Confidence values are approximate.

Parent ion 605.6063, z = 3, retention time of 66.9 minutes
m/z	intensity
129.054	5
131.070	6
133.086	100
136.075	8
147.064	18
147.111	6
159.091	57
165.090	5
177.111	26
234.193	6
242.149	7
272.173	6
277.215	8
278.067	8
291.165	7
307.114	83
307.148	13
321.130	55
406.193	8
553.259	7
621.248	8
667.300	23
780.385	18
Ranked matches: {"QAYEEPMWLNFN[Deamidated]GSK": 0.98}
PTMs: deamidation on N12 | Share of listed intensity explained: 29% | Backbone bonds with an ion: 7 of 14 | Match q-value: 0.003 | Source protein: Tricalbin-3 (TCB3, Q03640) | Observed mass: 1813.797 Da | Order not fixed by the main ion series: Q1-E5, P6-W8, G13-S14
Labelled peaks:
m/z 159.091: immonium W
m/z 667.300: y6
m/z 780.385: y7
m/z 406.193: y4
m/z 136.075: immonium Y
m/z 621.248: b5
m/z 553.259: y5
m/z 291.165: y3
m/z 147.111: y1

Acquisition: This one is from Saccharomyces cerevisiae. The proteins underwent trypsin digestion. Acquisition: HCD on Q Exactive.